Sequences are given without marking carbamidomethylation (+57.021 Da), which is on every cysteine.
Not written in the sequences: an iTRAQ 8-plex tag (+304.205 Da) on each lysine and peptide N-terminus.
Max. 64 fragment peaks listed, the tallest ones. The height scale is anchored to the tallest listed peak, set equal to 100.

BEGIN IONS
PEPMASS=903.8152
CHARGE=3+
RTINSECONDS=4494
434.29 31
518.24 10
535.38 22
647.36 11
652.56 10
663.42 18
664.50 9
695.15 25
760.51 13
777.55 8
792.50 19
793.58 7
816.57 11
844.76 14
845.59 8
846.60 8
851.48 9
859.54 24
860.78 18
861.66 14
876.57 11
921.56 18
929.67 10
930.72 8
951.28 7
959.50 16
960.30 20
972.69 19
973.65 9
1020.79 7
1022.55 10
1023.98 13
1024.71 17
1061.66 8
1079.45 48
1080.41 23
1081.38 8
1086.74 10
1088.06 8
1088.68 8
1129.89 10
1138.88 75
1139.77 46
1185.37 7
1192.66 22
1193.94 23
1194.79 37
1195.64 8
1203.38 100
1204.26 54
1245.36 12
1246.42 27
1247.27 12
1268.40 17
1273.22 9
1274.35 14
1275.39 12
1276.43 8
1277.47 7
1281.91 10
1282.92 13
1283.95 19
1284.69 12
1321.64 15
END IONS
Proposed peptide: ETQEETGIEASQLIVLEGFRR, near certain, 99%
Modifications: only the fixed ones
Precursor mass error: -1.8 ppm
Precursor neutral mass: 2708.424 Da
Fragment matches:
| m/z | ion |
|---|---|
| 434.29 | b1 |
| 535.38 | y4 or b2 |
| 647.36 | y5-NH3 |
| 663.42 | b3 |
| 695.15 | y12^2+ |
| 760.51 | y6-NH3 |
| 777.55 | y6 |
| 792.50 | b4 |
| 793.58 | b4 isotope |
| 844.76 | y15^2+ |
| 859.54 | y7-NH3 |
| 876.57 | y7 |
| 921.56 | b5 |
| 959.50 | y17^2+ |
| 1022.55 | b6 |
| 1023.98 | y18^2+ or b16^2+ |
| 1061.66 | b7-H2O |
| 1079.45 | b7 or b17-H2O^2+ |
| 1088.06 | y19^2+ or b17^2+ |
| 1138.88 | y20^2+ |
| 1192.66 | b8 |
| 1268.40 | b20^2+ |
| 1321.64 | b9 |

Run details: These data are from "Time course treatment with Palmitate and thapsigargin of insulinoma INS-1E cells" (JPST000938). Species: Rattus rattus. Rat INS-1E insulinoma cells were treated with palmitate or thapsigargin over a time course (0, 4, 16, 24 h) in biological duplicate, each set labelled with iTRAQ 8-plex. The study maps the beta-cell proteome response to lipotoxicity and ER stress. The protease here was trypsin. Instrument = LTQ Orbitrap Velos; fragmentation = CID. Low-resolution MS/MS; allow 0.5 m/z on fragment masses.